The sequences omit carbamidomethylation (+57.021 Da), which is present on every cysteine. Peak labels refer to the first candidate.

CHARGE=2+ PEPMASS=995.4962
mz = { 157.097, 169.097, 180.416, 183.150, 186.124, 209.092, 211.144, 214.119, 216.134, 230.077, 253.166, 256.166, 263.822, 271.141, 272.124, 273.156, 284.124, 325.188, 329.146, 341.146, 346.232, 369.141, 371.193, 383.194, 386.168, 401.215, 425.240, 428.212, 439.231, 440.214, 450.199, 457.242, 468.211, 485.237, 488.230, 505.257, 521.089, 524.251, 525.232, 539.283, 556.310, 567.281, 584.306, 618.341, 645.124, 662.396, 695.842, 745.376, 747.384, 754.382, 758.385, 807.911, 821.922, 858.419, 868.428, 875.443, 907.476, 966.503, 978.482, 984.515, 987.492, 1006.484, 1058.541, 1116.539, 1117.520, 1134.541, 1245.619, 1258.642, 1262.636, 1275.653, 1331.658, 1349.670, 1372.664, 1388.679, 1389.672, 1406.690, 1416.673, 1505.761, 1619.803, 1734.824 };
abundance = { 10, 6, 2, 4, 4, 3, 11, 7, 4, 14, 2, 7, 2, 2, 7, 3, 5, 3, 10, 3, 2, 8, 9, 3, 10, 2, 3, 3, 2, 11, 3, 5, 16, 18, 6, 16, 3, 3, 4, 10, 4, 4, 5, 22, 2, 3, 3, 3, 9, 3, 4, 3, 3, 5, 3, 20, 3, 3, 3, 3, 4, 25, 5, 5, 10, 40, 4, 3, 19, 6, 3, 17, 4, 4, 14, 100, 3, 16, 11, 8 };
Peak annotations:
1406.690 → y12
1134.541 → y9
1006.484 → y8
618.341 → y5
875.443 → y7
1262.636 → y10
485.237 → b5
1349.670 → y11
505.257 → y4
468.211 → b5-NH3
1505.761 → y13
230.077 → int. DN
1389.672 → y12-NH3
1619.803 → y14
386.168 → int. GVDN
329.146 → int. VDN
157.097 → b2
1117.520 → y9-NH3
747.384 → y6
371.193 → b4
1734.824 → y15
272.124 → int. GVD
214.119 → int. NV
256.166 → b3
488.230 → y4-NH3
1116.539 → y9-H2O
457.242 → a5
858.419 → y7-NH3
584.306 → b6
1388.679 → y12-H2O
186.124 → int. NV-CO
567.281 → b6-NH3
216.134 → int. SK
556.310 → a6
1372.664 → b13
1245.619 → y10-NH3
1331.658 → y11-H2O
966.503 → b10-H2O
984.515 → b10
428.212 → int. VDNV
273.156 → int. GSK
401.215 → int. GSKQ
271.141 → int. NVG
Best candidate: VGVDNVGSKQMQEIRQAM
ID confidence: 99%
Lower-ranked matches: nothing close
Modifications: none | Formula: C81H140N26O28S2 | Mass error: +0.3 ppm | Intensity explained: 78% | Bond coverage: 13 of 17 | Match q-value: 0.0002 | From protein: Large ribosomal subunit protein uL10 (rplp-0, Q93572) | Location: 30-47 | Precursor neutral mass: 1988.978 Da | Order not shown by the fragments: V1-G2, R15-M18

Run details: Biological source: Caenorhabditis elegans. Sample conditions: strain: syp-4::ha(ie29); gfp::cosa-1(meIs8); genotype: HA-tagged SYP-4, GFP-tagged COSA-1; material: meiotic nuclei from germline; time: young adult (48 hours after L1); medium: peptone-enriched nematode growth medium with E. coli OP50; treatment: bait: anti-HA antibody (SYP-4::HA); extract: anti-HA immunoprecipitation, in-gel digestion. The peptides come from proteins digested with chymotrypsin.